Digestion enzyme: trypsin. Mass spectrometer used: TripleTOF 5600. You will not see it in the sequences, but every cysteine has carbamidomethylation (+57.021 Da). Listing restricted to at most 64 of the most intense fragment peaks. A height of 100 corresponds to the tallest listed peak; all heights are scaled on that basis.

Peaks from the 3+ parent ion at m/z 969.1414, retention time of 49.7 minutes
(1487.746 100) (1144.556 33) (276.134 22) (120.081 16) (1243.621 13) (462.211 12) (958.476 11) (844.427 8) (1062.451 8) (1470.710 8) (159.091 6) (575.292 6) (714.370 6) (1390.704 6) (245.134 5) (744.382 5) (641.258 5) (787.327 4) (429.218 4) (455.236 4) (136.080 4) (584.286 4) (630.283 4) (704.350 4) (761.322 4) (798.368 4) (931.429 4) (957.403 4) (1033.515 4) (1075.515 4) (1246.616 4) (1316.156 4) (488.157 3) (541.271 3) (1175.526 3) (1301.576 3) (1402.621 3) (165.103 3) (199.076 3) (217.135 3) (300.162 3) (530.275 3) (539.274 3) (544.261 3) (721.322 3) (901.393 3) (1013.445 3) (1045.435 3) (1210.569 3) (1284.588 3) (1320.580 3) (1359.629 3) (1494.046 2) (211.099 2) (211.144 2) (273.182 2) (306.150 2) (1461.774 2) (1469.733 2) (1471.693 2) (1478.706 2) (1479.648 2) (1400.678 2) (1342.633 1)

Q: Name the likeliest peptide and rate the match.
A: {"FQWLEDNEIGSVPFVWNFLEGHNK": "99%"}

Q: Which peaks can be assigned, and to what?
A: {"120.081": "F immonium", "159.091": "W immonium", "276.134": "b(2)", "455.236": "y(4)", "462.211": "b(3)", "530.275": "internal PFVW", "575.292": "b(4)", "584.286": "y(5)", "704.350": "b(5)", "744.382": "y(12)++", "844.427": "y(7)", "958.476": "y(8)", "1045.435": "b(8)-NH3", "1062.451": "b(8)", "1144.556": "y(9)", "1175.526": "b(9)", "1243.621": "y(10)", "1301.576": "b(11)-H2O", "1390.704": "y(11)", "1469.733": "y(12)-H2O", "1470.710": "y(12)-NH3", "1487.746": "y(12)"}